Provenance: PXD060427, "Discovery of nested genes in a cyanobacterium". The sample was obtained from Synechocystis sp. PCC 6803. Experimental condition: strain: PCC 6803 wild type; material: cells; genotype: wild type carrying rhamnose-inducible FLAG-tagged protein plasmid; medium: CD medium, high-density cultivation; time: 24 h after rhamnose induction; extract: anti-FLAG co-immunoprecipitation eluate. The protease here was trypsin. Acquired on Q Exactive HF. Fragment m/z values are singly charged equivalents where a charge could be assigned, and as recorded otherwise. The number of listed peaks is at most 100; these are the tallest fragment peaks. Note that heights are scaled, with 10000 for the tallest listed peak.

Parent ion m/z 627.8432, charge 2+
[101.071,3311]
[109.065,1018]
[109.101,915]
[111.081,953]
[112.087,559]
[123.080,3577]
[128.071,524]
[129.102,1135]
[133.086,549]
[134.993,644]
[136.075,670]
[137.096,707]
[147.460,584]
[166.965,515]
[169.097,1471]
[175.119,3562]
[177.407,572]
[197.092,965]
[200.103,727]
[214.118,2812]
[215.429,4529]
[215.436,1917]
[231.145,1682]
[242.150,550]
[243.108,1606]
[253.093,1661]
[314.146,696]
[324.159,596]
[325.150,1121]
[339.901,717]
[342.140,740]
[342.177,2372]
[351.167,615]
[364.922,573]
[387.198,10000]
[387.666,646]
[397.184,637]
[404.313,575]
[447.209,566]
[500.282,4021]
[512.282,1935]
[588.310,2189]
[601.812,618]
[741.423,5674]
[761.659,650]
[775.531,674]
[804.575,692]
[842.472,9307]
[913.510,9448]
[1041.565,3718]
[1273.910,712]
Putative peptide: VNQATLQIPDR 0.99
Modified residues: none | Calculated monoisotopic mass: 1253.6728 Da | Precursor error: -0.8 ppm | Intensity explained: 64% | Source protein: Slr0552 protein (slr0552, Q55514) | Organism: Synechocystis sp. | Observed mass: 1253.672 Da | Order not shown by the fragments: V1-N2, L6-Q7, P9-D10
Peak labels:
mz,ion
175.12,y1+
387.20,y3+
500.28,y4+
741.42,y6+
842.47,y7+
913.51,y8+
1041.57,y9+
214.12,b2+
342.18,b3+
512.28,y9-H2O++
197.09,b2-NH3+
325.15,b3-NH3+
200.10,internal QA
242.15,internal LQ
243.11,internal NQ
314.15,internal NQA
101.07,immonium Q
112.09,immonium R-NH3